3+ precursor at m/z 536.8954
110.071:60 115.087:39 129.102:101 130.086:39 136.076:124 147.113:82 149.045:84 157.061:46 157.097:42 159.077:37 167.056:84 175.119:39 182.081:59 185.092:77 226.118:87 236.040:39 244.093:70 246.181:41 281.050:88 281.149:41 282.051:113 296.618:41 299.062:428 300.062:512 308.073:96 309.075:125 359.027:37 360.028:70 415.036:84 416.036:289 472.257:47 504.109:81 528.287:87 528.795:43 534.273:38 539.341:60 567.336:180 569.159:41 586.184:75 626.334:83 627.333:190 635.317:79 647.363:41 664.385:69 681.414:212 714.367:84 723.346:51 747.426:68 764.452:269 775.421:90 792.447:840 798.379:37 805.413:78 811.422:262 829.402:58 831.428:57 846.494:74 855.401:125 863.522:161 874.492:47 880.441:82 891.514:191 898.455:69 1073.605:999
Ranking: {"QHC[+57.0215]C[+57.0215]PAGYTC[+71.0371]NVK": "40%"}
Precursor neutral mass: 1607.664 Da
Ion assignments:
147.113  y1
246.181  y2
534.273  y4
635.317  y5
798.379  y6
855.401  y7
586.184  b4
129.102  y1-H2O
130.086  y1-NH3
569.159  b4-NH3
110.071  imm. H
136.076  imm. Y

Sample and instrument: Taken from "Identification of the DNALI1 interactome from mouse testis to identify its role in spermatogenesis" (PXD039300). In terms of species, the sample is from Mus musculus. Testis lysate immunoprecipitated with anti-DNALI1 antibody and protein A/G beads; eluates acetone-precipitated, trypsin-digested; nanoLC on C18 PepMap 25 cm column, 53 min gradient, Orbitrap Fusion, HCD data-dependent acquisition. Conditions of this sample: material: testis; genotype: Dnali1 knockout; treatment: anti-DNALI1 immunoprecipitation; extract: anti-DNALI1 immunoprecipitate; method: Orbitrap Fusion HCD DDA. The proteins had been digested by trypsin. The peak lists were processed by MaxQuant, which moves fragments of known charge to their 1+ m/z.